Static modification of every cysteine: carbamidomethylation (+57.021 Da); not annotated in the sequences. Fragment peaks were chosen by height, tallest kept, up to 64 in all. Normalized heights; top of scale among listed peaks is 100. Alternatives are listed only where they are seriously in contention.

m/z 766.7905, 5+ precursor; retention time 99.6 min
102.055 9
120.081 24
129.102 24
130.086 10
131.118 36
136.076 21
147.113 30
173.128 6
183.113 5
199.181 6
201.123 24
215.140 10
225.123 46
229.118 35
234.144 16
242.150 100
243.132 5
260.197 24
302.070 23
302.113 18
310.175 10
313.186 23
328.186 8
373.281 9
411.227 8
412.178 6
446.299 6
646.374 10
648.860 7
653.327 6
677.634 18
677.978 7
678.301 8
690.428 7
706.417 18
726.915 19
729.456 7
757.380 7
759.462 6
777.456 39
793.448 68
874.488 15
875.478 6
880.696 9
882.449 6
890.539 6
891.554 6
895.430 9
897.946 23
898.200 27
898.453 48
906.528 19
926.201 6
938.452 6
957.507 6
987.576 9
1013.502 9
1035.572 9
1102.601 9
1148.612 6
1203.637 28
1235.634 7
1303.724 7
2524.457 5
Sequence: IQAGPADKPMIYVEYKGEEKEFAAEEISSM(ox)VLIK (90%)
Modified residues: oxidation on M30; Chemical formula: C172H273N39O55S2; Monoisotopic mass: 3828.9206 Da; Error: -1.2 ppm; Explained intensity: 52%; Bond coverage: 12 of 33
Assignments:
| m/z | ion |
|---|---|
| 102.06 | imm(E) |
| 120.08 | imm(F) |
| 129.10 | y1-H2O+ |
| 130.09 | y1-NH3+ |
| 136.08 | imm(Y) |
| 147.11 | y1+ |
| 173.13 | IS-CO internal |
| 183.11 | IS-H2O internal |
| 201.12 | IS internal |
| 215.14 | EI-CO internal |
| 225.12 | b2-NH3+ |
| 229.12 | VE internal |
| 242.15 | b2+ |
| 243.13 | EI internal |
| 260.20 | y2+ |
| 313.19 | b3+ |
| 373.28 | y3+ |
| 653.33 | b7+ |
| 706.42 | y6+ |
| 757.38 | b14++ |
| 793.45 | y7+ |
| 906.53 | y8+ |
| 1013.50 | y18++ |
| 1035.57 | y9+ |

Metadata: The biological source of the sample is Arabidopsis thaliana. Conditions of this sample: strain: Columbia-0; genotype: wild type. The proteins underwent trypsin digestion. The fragmentation method was HCD, and the measurements were made on Q Exactive HF.